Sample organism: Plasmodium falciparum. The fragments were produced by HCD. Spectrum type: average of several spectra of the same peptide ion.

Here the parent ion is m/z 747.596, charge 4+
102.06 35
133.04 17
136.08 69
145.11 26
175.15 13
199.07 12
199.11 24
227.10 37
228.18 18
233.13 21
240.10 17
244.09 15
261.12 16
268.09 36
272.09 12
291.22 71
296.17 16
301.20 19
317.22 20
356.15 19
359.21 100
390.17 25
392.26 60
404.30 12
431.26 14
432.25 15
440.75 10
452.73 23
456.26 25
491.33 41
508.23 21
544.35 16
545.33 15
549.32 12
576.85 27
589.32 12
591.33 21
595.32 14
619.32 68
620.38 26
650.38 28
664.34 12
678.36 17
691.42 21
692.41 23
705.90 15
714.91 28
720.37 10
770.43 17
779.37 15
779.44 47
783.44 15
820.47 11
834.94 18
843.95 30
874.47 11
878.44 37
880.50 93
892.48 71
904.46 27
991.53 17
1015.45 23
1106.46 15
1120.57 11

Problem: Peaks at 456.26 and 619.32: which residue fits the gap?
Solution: It works out to 163.06, which fits tyrosine (Y) (residue mass 163.06).

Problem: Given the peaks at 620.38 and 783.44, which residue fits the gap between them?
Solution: The residue mass of tyrosine (Y) is 163.06, which matches the gap of 163.06.

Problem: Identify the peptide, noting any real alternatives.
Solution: (+144.10)-VDPYEC(+57.02)T(+79.97)DPEEEFK(+144.10)PYEVTK(+144.10)
Match confidence: secure, 98%

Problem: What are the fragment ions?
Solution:
| m/z | ion |
|---|---|
| 102.06 | Imm-E |
| 133.04 | Imm-C(cam) |
| 136.08 | Imm-Y |
| 145.11 | cleaved tag |
| 199.11 | internal PE-CO |
| 227.10 | internal PE |
| 233.13 | internal PY-CO |
| 261.12 | internal PY |
| 291.22 | y1 |
| 356.15 | internal PEE |
| 359.21 | b2 |
| 390.17 | internal PYE |
| 392.26 | y2 |
| 440.75 | y6 2+ |
| 456.26 | b3 |
| 491.33 | y3 |
| 549.32 | internal EFK(+144.10) |
| 576.85 | y7 2+ |
| 591.33 | a4 |
| 595.32 | y12 3+ |
| 619.32 | b4 |
| 620.38 | y4 |
| 650.38 | y8 2+ |
| 678.36 | internal EEFK(+144.10) |
| 705.90 | y9-H2O 2+ |
| 714.91 | y9 2+ |
| 770.43 | y10-H2O 2+ |
| 783.44 | y5 |
| 834.94 | y11-H2O 2+ |
| 843.95 | y11 2+ |
| 880.50 | y6 |
| 892.48 | y12 2+ |
| 904.46 | internal PEEEFK(+144.10) |
| 1106.46 | b8-H3PO4 |

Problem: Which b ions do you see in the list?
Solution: b2, b3 and b4.